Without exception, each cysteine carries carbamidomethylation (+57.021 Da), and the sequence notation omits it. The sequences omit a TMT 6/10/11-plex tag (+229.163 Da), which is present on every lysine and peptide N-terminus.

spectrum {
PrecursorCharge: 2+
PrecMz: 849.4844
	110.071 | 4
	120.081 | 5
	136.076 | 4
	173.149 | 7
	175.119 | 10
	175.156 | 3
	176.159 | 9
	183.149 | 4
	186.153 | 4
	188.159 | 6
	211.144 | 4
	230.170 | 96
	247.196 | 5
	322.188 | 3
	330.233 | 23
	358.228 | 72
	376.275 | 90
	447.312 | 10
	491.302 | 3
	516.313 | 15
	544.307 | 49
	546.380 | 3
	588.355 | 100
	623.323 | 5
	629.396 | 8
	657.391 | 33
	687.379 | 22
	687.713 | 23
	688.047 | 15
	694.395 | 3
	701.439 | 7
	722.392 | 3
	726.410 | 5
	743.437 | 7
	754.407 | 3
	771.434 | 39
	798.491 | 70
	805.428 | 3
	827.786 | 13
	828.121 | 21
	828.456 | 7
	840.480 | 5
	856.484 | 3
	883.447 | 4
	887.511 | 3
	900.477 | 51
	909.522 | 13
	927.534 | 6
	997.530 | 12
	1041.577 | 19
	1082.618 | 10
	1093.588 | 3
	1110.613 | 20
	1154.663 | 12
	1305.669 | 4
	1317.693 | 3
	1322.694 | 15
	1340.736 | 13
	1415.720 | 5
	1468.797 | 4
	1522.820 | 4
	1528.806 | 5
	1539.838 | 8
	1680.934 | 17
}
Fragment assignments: 376.28 = y(1) +K | 491.30 = y(2) +D | 588.36 = y(3) +P | 701.44 = y(4) +L | 798.49 = y(5) +P | 927.53 = y(6) +E | 1041.58 = y(7) +N | 1154.66 = y(8) +L | 1340.74 = y(9) +W | 358.23 = b(1) +Q | 544.31 = b(2) +W | 657.39 = b(3) +L | 771.43 = b(4) +N | 900.48 = b(5) +E | 997.53 = b(6) +P | 1110.61 = b(7) +L | 1322.69 = b(9) +PD | 909.52 = y(6)-H2O | 754.41 = b(4)-NH3 | 883.45 = b(5)-NH3 | 1093.59 = b(7)-NH3 | 1305.67 = b(9)-NH3 | 330.23 = a(1) | 516.31 = a(2) | 629.40 = a(3) | 743.44 = a(4) | 1082.62 = a(7) | 840.48 = parent-H2O++ | 183.15 = int. PL-CO | 211.14 = int. PL | 230.17 = tag ion
Peptide call: QWLNEPLPDK (high, 99%)
Mass error: -0.7 ppm | Bonds covered: 9 of 9 | Precursor neutral mass: 1696.954 Da | Stretches of unproven order: none

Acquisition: The sample was obtained from Staphylococcus aureus. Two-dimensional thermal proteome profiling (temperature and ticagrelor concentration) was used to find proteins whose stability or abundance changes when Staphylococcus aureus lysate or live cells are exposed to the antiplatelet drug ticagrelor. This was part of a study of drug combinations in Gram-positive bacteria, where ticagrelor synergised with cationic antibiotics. Cells or lysate treated with ticagrelor doses, heated across a temperature range; soluble protein collected, processed by modified SP3, trypsin-digested, TMT-labelled, analysed by shotgun LC-MS/MS on a Q Exactive Orbitrap. Sample details: tmt mix: ticagrelor doses and temperatures (2D thermal proteome profiling). Cleaved with trypsin. The spectra were recorded on Q Exactive.